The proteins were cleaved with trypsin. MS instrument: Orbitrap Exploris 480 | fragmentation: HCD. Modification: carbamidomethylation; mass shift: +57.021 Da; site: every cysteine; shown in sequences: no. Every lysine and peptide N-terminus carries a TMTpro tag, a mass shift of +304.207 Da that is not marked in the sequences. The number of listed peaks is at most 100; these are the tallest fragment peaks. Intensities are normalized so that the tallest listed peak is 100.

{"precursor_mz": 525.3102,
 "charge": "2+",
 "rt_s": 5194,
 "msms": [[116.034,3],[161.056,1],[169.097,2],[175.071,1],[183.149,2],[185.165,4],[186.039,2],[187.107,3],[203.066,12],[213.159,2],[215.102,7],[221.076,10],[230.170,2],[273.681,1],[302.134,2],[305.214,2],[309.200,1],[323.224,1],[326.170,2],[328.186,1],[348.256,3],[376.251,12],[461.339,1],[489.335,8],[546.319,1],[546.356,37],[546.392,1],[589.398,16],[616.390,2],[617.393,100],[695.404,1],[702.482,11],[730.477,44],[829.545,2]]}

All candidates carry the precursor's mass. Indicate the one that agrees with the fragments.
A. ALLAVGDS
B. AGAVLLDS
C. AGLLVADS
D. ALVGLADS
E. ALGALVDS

Candidate E: ALGALVDS. Count of matched b and y ions: 4 for A, 4 for B, 4 for C, 4 for D and 7 for E.

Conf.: 0.99
Matched peaks: 221.076 y_2, 376.251 b_1, 489.335 b_2, 546.356 b_3, 617.393 b_4, 730.477 b_5, 829.545 b_6, 203.066 y_2-H2O, 302.134 y_3-H2O, 348.256 a_1, 461.339 a_2, 589.398 a_4, 702.482 a_5, 185.165 int LV-CO, 187.107 int VD-CO, 213.159 int LV, 215.102 int VD, 328.186 int LVD, 305.214 tag ion